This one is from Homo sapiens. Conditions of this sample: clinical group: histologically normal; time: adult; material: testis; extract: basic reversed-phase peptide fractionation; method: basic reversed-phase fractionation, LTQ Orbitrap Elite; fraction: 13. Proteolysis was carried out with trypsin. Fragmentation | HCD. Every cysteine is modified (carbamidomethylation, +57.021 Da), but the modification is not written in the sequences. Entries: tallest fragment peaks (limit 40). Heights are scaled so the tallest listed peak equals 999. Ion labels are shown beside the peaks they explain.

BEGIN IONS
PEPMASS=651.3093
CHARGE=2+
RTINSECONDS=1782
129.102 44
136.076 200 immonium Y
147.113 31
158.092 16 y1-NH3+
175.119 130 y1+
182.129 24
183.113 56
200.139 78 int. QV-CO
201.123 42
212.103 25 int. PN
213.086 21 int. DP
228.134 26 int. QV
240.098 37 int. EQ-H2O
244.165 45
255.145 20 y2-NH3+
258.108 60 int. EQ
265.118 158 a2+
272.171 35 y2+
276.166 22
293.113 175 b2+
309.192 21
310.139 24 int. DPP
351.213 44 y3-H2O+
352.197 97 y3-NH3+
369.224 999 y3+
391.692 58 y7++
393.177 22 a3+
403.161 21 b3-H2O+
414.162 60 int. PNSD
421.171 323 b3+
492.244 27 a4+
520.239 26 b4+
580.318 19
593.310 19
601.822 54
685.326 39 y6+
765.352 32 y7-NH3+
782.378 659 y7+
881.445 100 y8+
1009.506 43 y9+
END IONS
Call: YEQVPNSDPPR
Posterior probability: 99%
Alternative assignments: none
Molecular formula: C56H84N16O20
Monoisotopic mass: 1300.6048 Da
Precursor error: -0.6 ppm
Bonds covered: 7 of 10
From protein: Melanoma-associated antigen B1 (MAGEB1, P43366)
Measured neutral mass: 1300.604 Da
Order not fixed by the main ion series: Y1-E2, N6-D8